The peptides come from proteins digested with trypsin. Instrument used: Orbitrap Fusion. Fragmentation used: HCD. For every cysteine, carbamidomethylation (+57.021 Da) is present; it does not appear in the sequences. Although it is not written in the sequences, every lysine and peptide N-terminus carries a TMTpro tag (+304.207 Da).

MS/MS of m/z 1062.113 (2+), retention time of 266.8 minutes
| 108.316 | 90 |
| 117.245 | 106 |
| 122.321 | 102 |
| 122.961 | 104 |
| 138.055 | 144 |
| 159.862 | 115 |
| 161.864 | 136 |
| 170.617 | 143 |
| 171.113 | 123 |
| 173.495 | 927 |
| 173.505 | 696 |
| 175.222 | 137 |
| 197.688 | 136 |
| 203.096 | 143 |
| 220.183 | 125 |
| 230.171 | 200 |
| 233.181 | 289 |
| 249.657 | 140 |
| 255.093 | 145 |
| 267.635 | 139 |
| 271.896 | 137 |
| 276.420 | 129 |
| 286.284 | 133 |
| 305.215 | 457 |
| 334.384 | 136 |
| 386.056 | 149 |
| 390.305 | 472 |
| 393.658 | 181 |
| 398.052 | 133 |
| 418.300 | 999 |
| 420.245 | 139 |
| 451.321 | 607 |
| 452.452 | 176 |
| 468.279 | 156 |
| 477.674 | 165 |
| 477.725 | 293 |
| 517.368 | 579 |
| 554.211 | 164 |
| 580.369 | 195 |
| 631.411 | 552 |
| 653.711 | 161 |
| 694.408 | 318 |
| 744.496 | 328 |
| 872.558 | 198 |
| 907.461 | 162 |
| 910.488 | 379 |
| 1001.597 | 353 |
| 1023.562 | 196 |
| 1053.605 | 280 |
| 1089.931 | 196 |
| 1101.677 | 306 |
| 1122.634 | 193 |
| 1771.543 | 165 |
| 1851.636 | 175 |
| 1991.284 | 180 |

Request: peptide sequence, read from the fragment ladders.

Neutral precursor mass: 2122.211 Da, from m/z 1062.113 at charge 2+.

y ladder as read from the C-terminus, with water plus a proton (19.018) as the base:
y1 451.321: +432.303 = K(+304.21)
y2 580.369: +129.048 = E
y3 694.408: +114.039 = N
y5 910.488: +216.080 = maybe D + T, or E + S; order not shown
y6 1023.562: +113.074 = L/I
y7 1122.634: +99.072 = V
Step from the last y ion to MH+: 1000.58 = a stretch that the mass alone does not identify

b ladder, starting at 1.007 for a proton, read from the N-terminus:
b1 418.300: +417.293 = L/I with the terminal +304.21
b2 517.368: +99.068 = V
b3 631.411: +114.043 = N
b4 744.496: +113.085 = L/I
b5 872.558: +128.062 = Q
b6 1001.597: +129.039 = E

From these steps alone: LVNLQEVL{216.080}NEK. Each L may be isoleucine.

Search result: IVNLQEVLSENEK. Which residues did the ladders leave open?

SE weighs 216.075, for the gap of 216.080.
The whole peptide comes to 2122.213 Da, against 2122.211 measured.

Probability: 99%
Explained peaks: y1 = 451.32; y2 = 580.37; y3 = 694.41; y5 = 910.49; y6 = 1023.56; y7 = 1122.63; b1 = 418.30; b2 = 517.37; b3 = 631.41; b4 = 744.50; b5 = 872.56; b6 = 1001.60; a1 = 390.31; prec-NH3(2+) = 1053.61; whole tag = 305.22